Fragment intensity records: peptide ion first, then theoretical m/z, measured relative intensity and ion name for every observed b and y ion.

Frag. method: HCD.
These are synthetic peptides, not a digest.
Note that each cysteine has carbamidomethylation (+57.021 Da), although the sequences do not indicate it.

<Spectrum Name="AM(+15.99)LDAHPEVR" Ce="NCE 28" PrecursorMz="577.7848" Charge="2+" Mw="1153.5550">
<MZ>500.283 936.490 823.406 468.749 219.080 637.342 708.379 274.187 655.287 542.266 881.382 175.119 447.191 412.206 332.164 354.693 518.228 319.174 980.451 403.230</MZ>
<relInt>999 615 479 425 420 379 370 355 290 219 130 106 103 89 76 70 59 42 37 33</relInt>
<annotation>"y4" "y8" "y7" "y8++" "b2" "y5" "y6" "y2" "b6" "y9++" "b8" "y1" "b4" "y7++" "b3" "y6++" "b5" "y5++" "b9" "y3"</annotation>
</Spectrum>

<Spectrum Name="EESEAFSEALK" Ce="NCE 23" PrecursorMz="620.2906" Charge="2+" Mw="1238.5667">
<MZ>694.377 765.414 547.309 981.489 259.092 491.248 894.457 147.113 460.277 331.234 260.197 546.204 475.167 346.124 447.732 693.273 555.769 1110.531 1093.468 980.384 383.211 347.692 780.305 909.347</MZ>
<relInt>999 891 823 631 351 199 179 172 121 116 87 57 51 46 25 21 17 13 10 7 7 6 6 5</relInt>
<annotation>"y6" "y7" "y5" "y9" "b2" "y9++" "y8" "y1" "y4" "y3" "y2" "b5" "b4" "b3" "y8++" "b6" "y10++" "y10" "b10" "b9" "y7++" "y6++" "b7" "b8"</annotation>
</Spectrum>

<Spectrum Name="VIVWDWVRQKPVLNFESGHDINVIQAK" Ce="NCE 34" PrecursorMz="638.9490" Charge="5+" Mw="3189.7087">
<MZ>213.160 218.150 147.113 346.208 459.293 672.404 900.515 591.317 519.291 785.488 898.477 898.482 842.936 1181.627 729.373 591.825 558.361 655.839 547.801 940.997 1094.595 1310.670 799.414 627.667 960.503 1037.574 802.750 312.228 670.365</MZ>
<relInt>999 561 435 385 310 250 185 137 130 126 107 107 104 101 93 85 75 70 65 63 59 55 41 40 39 38 34 32 28</relInt>
<annotation>"b2" "y2" "y1" "y3" "y4" "y6" "y8" "y11++" "y9++" "y7" "y23+++" "b7" "y15++" "y11" "y13++" "b9++" "y5" "y12++" "y10++" "y17++" "y10" "y12" "b6" "y17+++" "y24+++" "y9" "b20+++" "b3" "y18+++"</annotation>
</Spectrum>

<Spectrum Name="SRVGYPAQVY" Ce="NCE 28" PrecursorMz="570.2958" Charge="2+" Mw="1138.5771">
<MZ>859.442 430.225 563.294 182.081 281.150 731.383 330.677 366.195 479.759 958.510 577.298 282.150 409.208 400.230 244.140 660.346 343.209 740.361 896.451</MZ>
<relInt>999 541 479 353 351 321 238 232 224 178 96 40 28 21 19 13 11 5 2</relInt>
<annotation>"b8" "b8++" "b5" "y1" "y2" "b7" "b6++" "b7++" "b9++" "b9" "y5" "b5++" "y3" "b4" "b2" "b6" "b3" "y6" "y8"</annotation>
</Spectrum>

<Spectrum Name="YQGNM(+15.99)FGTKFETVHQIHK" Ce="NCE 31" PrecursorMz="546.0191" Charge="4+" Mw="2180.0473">
<MZ>630.649 147.113 292.129 662.373 786.420 712.886 331.690 284.172 573.628 569.804 525.314 684.375 633.851 496.270 431.748 862.489 611.642 859.938 397.256 381.224 349.151 380.205</MZ>
<relInt>999 986 728 548 491 449 409 333 304 207 186 164 137 133 128 126 104 101 95 62 56 42</relInt>
<annotation>"y16+++" "y1" "b2" "y5" "y13++" "y12++" "y5++" "y2" "y14+++" "y9++" "y4" "y11++" "y10++" "y8++" "y7++" "y7" "y15+++" "y14++" "y3" "y6++" "b3" "y9+++"</annotation>
</Spectrum>

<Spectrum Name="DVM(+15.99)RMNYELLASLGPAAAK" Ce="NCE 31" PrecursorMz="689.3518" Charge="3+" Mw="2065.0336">
<MZ>514.298 785.452 1168.513 1055.428 714.414 528.218 584.760 627.382 457.277 898.536 147.113 463.697 218.150 763.323 641.302 1281.597 289.187 805.389 215.103 1011.620 889.434 976.011 676.820 518.239</MZ>
<relInt>999 769 745 694 630 429 399 289 280 251 231 179 157 124 120 87 68 61 61 53 52 42 40 38</relInt>
<annotation>"y6" "y9" "b9" "b8" "y8" "b8++" "b9++" "y7" "y5" "y10" "y1" "b7++" "y2" "b6" "b10++" "b10" "y3" "b14++" "b2" "y11" "b16++" "y18++" "b11++" "b4"</annotation>
</Spectrum>

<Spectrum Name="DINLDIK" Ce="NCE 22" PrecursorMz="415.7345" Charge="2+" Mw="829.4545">
<MZ>571.272 260.197 147.113 684.356 375.224</MZ>
<relInt>999 980 95 37 15</relInt>
<annotation>"b5" "y2" "y1" "b6" "y3"</annotation>
</Spectrum>

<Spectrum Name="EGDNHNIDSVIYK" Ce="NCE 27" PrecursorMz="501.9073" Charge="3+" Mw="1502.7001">
<MZ>724.388 609.361 423.260 310.176 522.329 147.113 687.836 659.325 544.790 601.812 212.134 837.472 491.697 305.184 261.668 951.515 780.327 667.243 419.239 362.697</MZ>
<relInt>999 937 870 676 261 237 215 118 114 73 64 53 45 45 43 23 15 15 15 13</relInt>
<annotation>"y6" "y5" "y3" "y2" "y4" "y1" "y12++" "y11++" "y9++" "y10++" "y3++" "y7" "b9++" "y5++" "y4++" "y8" "b7" "b6" "y7++" "y6++"</annotation>
</Spectrum>